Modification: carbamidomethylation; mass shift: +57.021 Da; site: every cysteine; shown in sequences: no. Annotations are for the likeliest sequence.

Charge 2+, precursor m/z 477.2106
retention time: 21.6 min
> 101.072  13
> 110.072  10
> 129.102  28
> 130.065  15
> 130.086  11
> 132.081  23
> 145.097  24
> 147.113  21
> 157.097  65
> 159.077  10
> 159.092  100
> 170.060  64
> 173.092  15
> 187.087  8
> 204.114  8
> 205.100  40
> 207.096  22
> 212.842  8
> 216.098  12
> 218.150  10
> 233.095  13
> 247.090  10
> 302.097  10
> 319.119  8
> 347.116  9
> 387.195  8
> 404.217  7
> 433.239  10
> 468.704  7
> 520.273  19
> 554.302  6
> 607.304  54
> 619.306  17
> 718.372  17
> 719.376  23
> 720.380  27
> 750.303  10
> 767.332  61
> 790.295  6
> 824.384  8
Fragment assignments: 159.092 imm. W, 767.332 y7, 607.304 y6, 129.102 y1-H2O, 147.113 y1, 520.273 y5, 101.072 imm. Q, 130.086 y1-NH3, 433.239 y4, 750.303 y7-NH3, 218.150 y2, 347.116 b2, 319.119 a2, 468.704 parent-NH3 2+
Match: WCSSSQAK
How sure: 99%
Mass error: -0.6 ppm | Share of listed intensity explained: 43% | Cleavages seen: 6 of 7 | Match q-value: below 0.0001 | From protein: Protein FAM151A (Fam151a, Q8QZW3) | Species: Mus musculus | Order taken from the database: S5-Q6

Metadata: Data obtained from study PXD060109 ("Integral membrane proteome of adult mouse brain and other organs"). The sample was sourced from Mus musculus. Protein cleavage by trypsin.